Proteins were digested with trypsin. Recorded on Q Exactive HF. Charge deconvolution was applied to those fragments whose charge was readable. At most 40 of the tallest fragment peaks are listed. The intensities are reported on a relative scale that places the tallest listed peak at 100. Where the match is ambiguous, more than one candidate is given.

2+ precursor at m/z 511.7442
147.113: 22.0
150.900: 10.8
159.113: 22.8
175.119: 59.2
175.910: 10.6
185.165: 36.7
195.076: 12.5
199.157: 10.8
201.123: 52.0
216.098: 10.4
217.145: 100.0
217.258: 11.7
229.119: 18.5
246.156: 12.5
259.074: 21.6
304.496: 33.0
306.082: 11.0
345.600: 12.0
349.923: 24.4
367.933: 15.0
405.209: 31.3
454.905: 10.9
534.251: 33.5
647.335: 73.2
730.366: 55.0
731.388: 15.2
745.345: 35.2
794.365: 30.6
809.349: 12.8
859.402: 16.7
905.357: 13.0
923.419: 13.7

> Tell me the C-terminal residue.
R = arginine.

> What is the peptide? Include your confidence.
VEM(ox)LETER
Certainty: 99%

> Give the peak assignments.
175.119 y1, 201.123 a2, 229.119 b2, 405.209 y3, 534.251 y4, 647.335 y5, 794.365 y6, 923.419 y7

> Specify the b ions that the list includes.
b2.

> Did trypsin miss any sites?
None present.

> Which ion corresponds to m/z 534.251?
m/z: 534.251 | Ion: y4 | Description: the last 4 residues (ETER), charge 1+

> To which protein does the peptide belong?
Nuclear mitotic apparatus protein 1 (NUMA1, Q14980), residues 436 to 443.